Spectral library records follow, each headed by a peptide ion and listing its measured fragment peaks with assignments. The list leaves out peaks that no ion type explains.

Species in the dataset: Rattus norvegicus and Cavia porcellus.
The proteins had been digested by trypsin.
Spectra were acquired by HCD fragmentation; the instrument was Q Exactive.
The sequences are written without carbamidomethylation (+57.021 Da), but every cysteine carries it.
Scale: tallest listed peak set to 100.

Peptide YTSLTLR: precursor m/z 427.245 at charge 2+
60.045 3 immonium S
74.061 6 immonium T
86.097 100 immonium L/I
112.087 4 immonium R-NH3
136.076 73 immonium Y
158.092 6 y1-NH3
175.120 29 y1
237.123 10 a2
271.177 4 y2-NH3
288.204 5 y2
389.253 4 y3
589.368 8 y5
Confidence: 98%